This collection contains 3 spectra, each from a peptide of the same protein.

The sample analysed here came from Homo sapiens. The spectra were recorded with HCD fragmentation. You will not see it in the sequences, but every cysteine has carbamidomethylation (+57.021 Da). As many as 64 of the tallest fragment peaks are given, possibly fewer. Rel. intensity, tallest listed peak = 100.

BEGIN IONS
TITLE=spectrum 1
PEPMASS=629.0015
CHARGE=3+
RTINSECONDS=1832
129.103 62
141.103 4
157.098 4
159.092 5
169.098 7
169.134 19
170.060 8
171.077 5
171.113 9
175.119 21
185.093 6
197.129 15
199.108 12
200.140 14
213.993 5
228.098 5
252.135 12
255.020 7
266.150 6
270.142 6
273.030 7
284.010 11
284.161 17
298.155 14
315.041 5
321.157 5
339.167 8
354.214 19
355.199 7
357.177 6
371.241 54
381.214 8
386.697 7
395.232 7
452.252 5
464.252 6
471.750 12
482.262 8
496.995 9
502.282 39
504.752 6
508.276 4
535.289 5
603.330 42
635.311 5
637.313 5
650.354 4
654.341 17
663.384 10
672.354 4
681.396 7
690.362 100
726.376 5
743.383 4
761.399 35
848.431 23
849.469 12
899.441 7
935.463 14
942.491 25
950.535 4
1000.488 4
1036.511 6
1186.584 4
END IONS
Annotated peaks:
internal PA-28: 141.103
internal SP-28: 157.098
internal PA: 169.098
internal PV-28: 169.134
internal PT-28: 171.113
y1: 175.119
internal SP: 185.093
internal PV: 197.129
internal PT: 199.108
b2: 200.140
internal PVS-18: 266.150
internal PVS: 284.161
y3-17: 354.214
internal VSPA: 355.199
internal SPAT: 357.177
y3: 371.241
b4-17: 381.214
internal PTPV: 395.232
internal PVSPA: 452.252
internal PTPVS: 482.262
y4: 502.282
y5: 603.330
y13-18^2: 637.313
b7-18: 663.384
y6-18: 672.354
b7: 681.396
y6: 690.362
y7-18: 743.383
y7: 761.399
y8: 848.431
y9: 935.463
b10: 950.535
y10: 1036.511
y12-18: 1186.584
Best hit: AKPTPVSPATSSASTMPVR (98%)

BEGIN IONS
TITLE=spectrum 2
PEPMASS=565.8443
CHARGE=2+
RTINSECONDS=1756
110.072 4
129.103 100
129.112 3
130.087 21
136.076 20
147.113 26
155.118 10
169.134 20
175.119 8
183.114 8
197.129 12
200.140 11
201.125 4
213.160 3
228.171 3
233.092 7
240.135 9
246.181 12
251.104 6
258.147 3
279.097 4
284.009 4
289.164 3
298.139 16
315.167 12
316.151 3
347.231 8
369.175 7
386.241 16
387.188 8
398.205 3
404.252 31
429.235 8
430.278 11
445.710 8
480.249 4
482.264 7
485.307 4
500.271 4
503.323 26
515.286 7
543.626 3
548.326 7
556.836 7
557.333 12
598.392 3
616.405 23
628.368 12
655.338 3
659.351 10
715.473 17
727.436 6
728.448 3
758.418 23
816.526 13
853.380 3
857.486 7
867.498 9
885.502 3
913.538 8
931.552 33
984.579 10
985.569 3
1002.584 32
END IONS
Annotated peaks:
y1-18: 129.103
y1-17: 130.087
y1: 147.113
b2-17: 183.114
b2: 200.140
internal TV: 201.125
internal VI: 213.160
y2-18: 228.171
y2: 246.181
b5^2: 258.147
b3-17: 298.139
b3: 315.167
internal DTV: 316.151
y3: 347.231
y4-18: 386.241
internal ADTV: 387.188
b4-18: 398.205
y4: 404.252
internal DTVI: 429.235
y5-18: 485.307
y5: 503.323
b5: 515.286
precursor-18^2: 556.836
precursor-17^2: 557.333
y6-18: 598.392
y6: 616.405
b6: 628.368
y7: 715.473
b7: 727.436
y8: 816.526
b9-18: 867.498
b9: 885.502
y9-18: 913.538
y9: 931.552
b10: 984.579
y10-17: 985.569
y10: 1002.584
Best hit: KADTVIVGTVK (99%)

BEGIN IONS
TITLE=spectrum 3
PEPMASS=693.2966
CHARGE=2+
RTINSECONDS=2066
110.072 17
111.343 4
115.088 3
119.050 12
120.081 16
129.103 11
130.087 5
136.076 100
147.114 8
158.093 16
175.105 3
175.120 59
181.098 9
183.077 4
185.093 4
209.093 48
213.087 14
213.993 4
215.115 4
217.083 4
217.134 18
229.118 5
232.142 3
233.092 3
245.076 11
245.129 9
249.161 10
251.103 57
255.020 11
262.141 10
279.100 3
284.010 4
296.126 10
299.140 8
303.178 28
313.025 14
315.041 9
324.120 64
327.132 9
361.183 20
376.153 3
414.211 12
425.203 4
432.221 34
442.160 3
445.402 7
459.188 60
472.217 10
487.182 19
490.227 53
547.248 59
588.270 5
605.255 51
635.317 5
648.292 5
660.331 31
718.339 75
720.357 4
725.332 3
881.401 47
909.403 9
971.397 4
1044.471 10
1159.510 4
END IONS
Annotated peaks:
Imm-Y: 136.076
y1-17: 158.093
y1: 175.120
internal PD-28: 185.093
b2-18: 209.093
internal PD: 213.087
internal DE-28: 217.083
internal LD: 229.118
internal DE: 245.076
internal DY-28: 251.103
internal DY: 279.100
b3-18: 324.120
y3: 361.183
internal PDY: 376.153
internal DYY: 442.160
y4-18: 472.217
b4-18: 487.182
y4: 490.227
y5: 605.255
y6: 718.339
y7: 881.401
y8: 1044.471
Best hit: EPDYYLDEADR (99%)

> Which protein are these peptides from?
Tumor necrosis factor receptor superfamily member 8 (TNFRSF8, P28908).

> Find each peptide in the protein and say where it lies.
EPDYYLDEADR (70-80), AKPTPVSPATSSASTMPVR (177-195), KADTVIVGTVK (521-531).

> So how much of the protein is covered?
covered=41; length=595 residues; coverage=7%